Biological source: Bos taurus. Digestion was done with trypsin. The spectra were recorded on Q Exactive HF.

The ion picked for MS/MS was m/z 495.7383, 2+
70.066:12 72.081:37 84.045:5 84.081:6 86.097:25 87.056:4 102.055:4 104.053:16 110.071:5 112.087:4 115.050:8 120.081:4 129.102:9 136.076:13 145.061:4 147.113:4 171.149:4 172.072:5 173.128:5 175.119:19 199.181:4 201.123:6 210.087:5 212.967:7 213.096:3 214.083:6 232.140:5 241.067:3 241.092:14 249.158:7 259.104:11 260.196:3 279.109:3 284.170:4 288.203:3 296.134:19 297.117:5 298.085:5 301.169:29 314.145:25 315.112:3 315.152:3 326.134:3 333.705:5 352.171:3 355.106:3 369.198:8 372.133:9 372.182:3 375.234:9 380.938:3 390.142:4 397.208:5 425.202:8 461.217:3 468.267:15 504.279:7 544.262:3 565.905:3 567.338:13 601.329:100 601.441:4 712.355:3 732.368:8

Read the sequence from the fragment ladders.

The precursor, m/z 495.7383 with charge state 2+, has neutral mass 989.462 Da.

y ladder as read from the C-terminus, with water plus a proton (19.018) as the base:
y1 175.119: +156.101 = R
y2 288.203: +113.084 = L/I
y3 375.234: +87.031 = S
y4 504.279: +129.045 = E
y5 601.329: +97.050 = P
y6 732.368: +131.039 = M
Beyond the last y ion, up to the whole peptide (MH+): 258.10 = a gap consistent with E + E

In the b series, reading runs from the N-terminus and begins at a proton (1.007):
b 115.050: +114.043 = a gap consistent with N, or G + G
b 172.072: +57.022 = G
b 259.104: +87.032 = S
b 390.142: +131.038 = M

Putting the steps together: {114.043}GSMPESLR. This is not a full sequence. Any L could be I.

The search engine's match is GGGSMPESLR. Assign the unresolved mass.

114.043 Da is GG, whose residues add up to 114.043.
Calculated mass 989.460 Da; observed 989.462 Da.

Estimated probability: 99%
Assigned peaks:
ion	m/z
y5	601.329
y5²⁺	301.169
immonium L/I	86.097
y1	175.119
immonium M	104.053
b4-H2O	241.092
immonium P	70.066
b4	259.104
y3	375.234
b5-H2O	372.133
b2	115.050
y6	732.368
y4	504.279
int SL	201.123
b3	172.072
immonium E-H2O	84.045
int SL-CO	173.128
b5	390.142
immonium R-NH3	112.087
immonium E	102.055
a2	87.056
int GS	145.061
y2	288.203